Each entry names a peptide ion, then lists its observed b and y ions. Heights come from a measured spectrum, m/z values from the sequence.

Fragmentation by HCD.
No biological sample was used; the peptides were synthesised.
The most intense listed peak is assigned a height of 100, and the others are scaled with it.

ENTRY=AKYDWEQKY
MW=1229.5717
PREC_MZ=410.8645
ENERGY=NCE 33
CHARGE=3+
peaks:
- 182.0812	100 y1
- 200.1394	64 b2
- 239.6185	5 b4^2+
- 310.1761	97 y2
- 363.2027	27 b3
- 377.1819	13 y5^2+
- 438.2347	21 y3
- 478.2296	65 b4
- 664.3090	17 b5
- 868.3835	7 y6

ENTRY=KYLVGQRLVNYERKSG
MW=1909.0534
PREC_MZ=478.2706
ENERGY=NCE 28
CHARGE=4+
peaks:
- 163.0713	8 y2
- 224.1373	11 y4^2+
- 292.1656	3 b2
- 370.1903	3 y6^2+
- 405.2496	3 b3
- 423.2532	3 b7^2+
- 427.2118	3 y7^2+
- 447.2674	6 y4
- 469.5881	6 y12^3+
- 479.7953	6 b8^2+
- 502.6110	23 y13^3+
- 529.3295	4 b9^2+
- 540.3057	79 y14^3+
- 540.6387	56 b13^3+
- 576.3100	6 y5
- 583.3370	4 b14^3+
- 586.3510	7 b10^2+
- 594.6601	100 y15^3+
- 703.8786	79 y12^2+
- 739.3734	3 y6
- 753.4128	100 y13^2+
- 809.9548	16 y14^2+
- 810.4545	17 b13^2+
- 853.4163	6 y7

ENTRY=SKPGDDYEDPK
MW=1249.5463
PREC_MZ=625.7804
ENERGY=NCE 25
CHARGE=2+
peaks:
- 147.1128	2 y1
- 216.1343	48 b2
- 244.1656	91 y2
- 313.1870	1 b3
- 359.1925	1 y3
- 485.2354	2 b5
- 518.2169	52 y9^2+
- 582.2644	2 y10^2+
- 600.2624	1 b6
- 651.2985	3 y5
- 766.3254	2 y6
- 892.3683	2 b8
- 938.3738	5 y8
- 1007.3953	77 b9
- 1035.4265	100 y9

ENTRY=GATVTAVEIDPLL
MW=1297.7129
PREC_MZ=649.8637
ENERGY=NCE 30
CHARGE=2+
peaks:
- 129.0659	2 b2
- 132.1019	32 y1
- 230.1135	21 b3
- 245.1860	40 y2
- 329.1819	13 b4
- 342.2387	100 y3
- 430.2296	9 b5
- 457.2657	29 y4
- 501.2667	17 b6
- 600.3351	14 b7
- 699.3923	8 y6
- 842.4618	4 b9
- 957.4888	10 b10

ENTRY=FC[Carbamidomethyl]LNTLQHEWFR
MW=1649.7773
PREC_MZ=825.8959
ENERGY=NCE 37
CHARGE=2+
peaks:
- 175.1190	43 y1
- 308.1064	100 b2
- 322.1874	21 y2
- 421.1904	10 b3
- 508.2591	61 y7^2+
- 508.2667	61 y3
- 535.2333	5 b4
- 558.7829	2 y8^2+
- 615.8044	2 y9^2+
- 637.3093	37 y4
- 749.3651	3 b6
- 774.3682	71 y5
- 902.4268	59 y6
- 1015.5108	48 y7
- 1116.5585	36 y8
- 1143.5251	2 b9
- 1230.6014	58 y9
- 1343.6855	38 y10
- 1503.7162	3 y11

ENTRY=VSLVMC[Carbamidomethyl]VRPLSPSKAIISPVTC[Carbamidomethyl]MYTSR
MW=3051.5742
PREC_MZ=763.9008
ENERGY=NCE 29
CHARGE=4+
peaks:
- 175.1190	15 y1
- 187.1077	80 b2
- 262.1510	5 y2
- 300.1918	62 b3
- 363.1987	30 y3
- 399.2602	33 b4
- 409.1702	20 y6^2+
- 459.6940	26 y7^2+
- 526.2620	58 y4
- 557.7546	45 y9^2+
- 580.3284	6 b16^3+
- 601.2706	18 y10^2+
- 618.0231	5 b17^3+
- 633.3218	4 y17^3+
- 657.3025	52 y5
- 690.3314	10 b6
- 755.4012	43 y20^3+
- 777.9283	12 b14^2+
- 788.4240	7 y21^3+
- 813.4469	8 b15^2+
- 817.3331	56 y6
- 841.7675	11 y22^3+
- 857.4368	10 y15^2+
- 869.9890	13 b16^2+
- 885.4477	71 y23^3+
- 905.9631	8 y16^2+
- 918.3808	73 y7
- 945.5009	15 b8
- 956.1652	45 y25^3+
- 970.0470	13 b18^2+
- 985.1758	59 y26^3+
- 1017.4492	12 y8
- 1054.5476	14 y19^2+
- 1068.1075	9 b20^2+
- 1114.5020	100 y9
- 1201.5341	95 y10
- 1314.6180	46 y11
- 1427.7021	13 y12
- 1498.7393	10 y13

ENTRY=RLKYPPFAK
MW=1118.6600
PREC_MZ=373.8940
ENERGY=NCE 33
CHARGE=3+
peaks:
- 147.1128	100 y1
- 183.1128	7 y3^2+
- 218.1499	39 y2
- 231.6392	3 y4^2+
- 270.1924	22 b2
- 280.1656	26 y5^2+
- 281.1790	22 b4^2+
- 329.7054	14 b5^2+
- 365.2183	26 y3
- 378.2318	3 b6^2+
- 398.2874	64 b3
- 462.2711	85 y4
- 487.2845	7 b8^2+
- 559.3239	52 y5
- 561.3508	21 b4
- 658.4035	5 b5

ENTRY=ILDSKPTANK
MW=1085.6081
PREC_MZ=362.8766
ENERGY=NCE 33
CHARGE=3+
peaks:
- 147.1128	14 y1
- 227.1754	4 b2
- 261.1557	18 y2
- 265.6503	6 y5^2+
- 329.6978	4 y6^2+
- 332.1928	18 y3
- 342.2024	1 b3
- 373.2138	9 y7^2+
- 430.7273	10 y8^2+
- 433.2405	14 y4
- 487.2693	4 y9^2+
- 530.2933	100 y5
- 658.3882	6 y6
- 745.4203	8 y7
- 860.4472	7 y8

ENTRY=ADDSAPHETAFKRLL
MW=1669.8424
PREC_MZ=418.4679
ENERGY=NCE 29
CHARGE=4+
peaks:
- 132.1019	1 y1
- 187.0713	11 b2
- 245.1860	1 y2
- 265.1947	1 y4^2+
- 302.0983	2 b3
- 338.7289	4 y5^2+
- 372.2171	6 y9^3+
- 374.2474	1 y6^2+
- 389.1303	1 b4
- 401.2871	4 y3
- 404.5680	36 y10^3+
- 424.7713	4 y7^2+
- 428.2471	5 y11^3+
- 457.2578	4 y12^3+
- 489.2926	4 y8^2+
- 495.6001	8 y13^3+
- 529.3820	8 y4
- 533.9424	5 y14^3+
- 557.8220	38 y9^2+
- 606.3484	100 y10^2+
- 641.8669	15 y11^2+
- 676.4504	7 y5
- 685.3830	23 y12^2+
- 742.8964	4 y13^2+
- 747.4875	4 y6
- 848.5353	9 y7
- 977.5778	12 y8
- 1114.6367	2 y9